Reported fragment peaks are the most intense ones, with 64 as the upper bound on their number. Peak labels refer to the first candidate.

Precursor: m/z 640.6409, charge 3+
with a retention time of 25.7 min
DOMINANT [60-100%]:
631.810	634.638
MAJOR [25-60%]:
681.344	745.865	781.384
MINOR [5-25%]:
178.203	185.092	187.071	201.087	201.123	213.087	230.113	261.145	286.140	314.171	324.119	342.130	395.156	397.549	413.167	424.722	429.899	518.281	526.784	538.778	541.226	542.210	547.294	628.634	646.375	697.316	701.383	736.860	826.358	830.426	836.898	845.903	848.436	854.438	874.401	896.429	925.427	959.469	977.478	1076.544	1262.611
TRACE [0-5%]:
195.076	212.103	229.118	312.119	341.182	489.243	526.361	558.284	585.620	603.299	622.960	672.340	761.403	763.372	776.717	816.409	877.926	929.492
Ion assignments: y2 +LE 261.15; y4 +KE 518.28; y5 +K 646.38; y6 +D 761.40; y7 +S 848.44; y7++ 424.72; y8 +E 977.48; y8++ 489.24; y9 +V 1076.54; y9++ 538.78; y10++ +E 603.30; y11 +G 1262.61; y11++ 631.81; y12++ +V 681.34; y13++ +E 745.87; y14++ +A 781.38; y15++ +E 845.90; y16++ +T 896.43; b2 +QT 230.11; y7-H2O 830.43; y8-H2O 959.47; y12-H2O++ 672.34; y13-H2O++ 736.86; y15-H2O++ 836.90; b2-H2O 212.10; b2-NH3 213.09; b3-NH3 342.13; b4-NH3 413.17; b5-H2O 541.23; b5-NH3 542.21; b7-H2O 697.32; b8-H2O 826.36; b9-H2O 925.43; b16-H2O++ 877.93; p-H2O+++ 634.64; internal GE 187.07; internal EA 201.09; internal EV-CO 201.12; internal EV 229.12; internal EVG 286.14
Assignment: QTEAEVGEVESDKKELE
Match confidence: very high, 99%
Molecular formula: C79H130N20O35 | Calculated mass: 1918.9007 Da | Precursor error: +0.1 ppm | Explained intensity: 79% | Bond coverage: 14 of 16 | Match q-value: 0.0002 | From protein: Uncharacterized protein (LOC112291213, A0A2K1JGM8) | Species: Physcomitrium patens | Precursor neutral mass: 1918.901 Da

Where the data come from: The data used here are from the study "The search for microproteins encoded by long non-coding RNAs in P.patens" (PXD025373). Source organism: Physcomitrium patens. Protease digestion: not performed. Fragment spectra were generated by HCD and measured on Q Exactive HF.